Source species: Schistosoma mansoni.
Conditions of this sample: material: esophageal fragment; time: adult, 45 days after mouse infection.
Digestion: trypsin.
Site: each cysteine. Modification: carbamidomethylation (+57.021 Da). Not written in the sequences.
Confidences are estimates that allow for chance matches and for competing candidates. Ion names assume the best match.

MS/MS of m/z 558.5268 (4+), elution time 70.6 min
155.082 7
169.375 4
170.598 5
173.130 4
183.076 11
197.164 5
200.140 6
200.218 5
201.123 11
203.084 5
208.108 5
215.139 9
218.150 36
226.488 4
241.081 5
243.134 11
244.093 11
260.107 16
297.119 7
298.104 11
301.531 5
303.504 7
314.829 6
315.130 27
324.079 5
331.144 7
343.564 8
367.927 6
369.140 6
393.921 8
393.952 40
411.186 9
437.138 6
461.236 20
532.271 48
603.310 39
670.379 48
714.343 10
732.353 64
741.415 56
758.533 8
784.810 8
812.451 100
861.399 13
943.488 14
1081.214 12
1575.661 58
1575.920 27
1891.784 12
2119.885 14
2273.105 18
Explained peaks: 218.150 (y2); 461.236 (y4); 532.271 (y5); 603.310 (y6); 732.353 (y7); 861.399 (y8); 670.379 (b6); 741.415 (b7); 812.451 (b8); 943.488 (b9); 200.140 (y2-H2O); 201.123 (y2-NH3); 714.343 (y7-H2O); 203.084 (internal-AM); 215.139 (internal-LE-CO); 243.134 (internal-LE); 244.093 (internal-NE); 260.107 (internal-MQ); 315.130 (internal-QAD); 331.144 (internal-AMQ)
Proposed peptide: KLEADLAAMQADLEEAANEAK
Posterior probability: 99%
Formula: C93H155N25O36S | Precursor error: -0.3 ppm | Share of listed intensity explained: 62% | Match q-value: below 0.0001 | Observed mass: 2230.078 Da | Stretches of unproven order: K1-L6, Q10-L13, N18-E19, A20-K21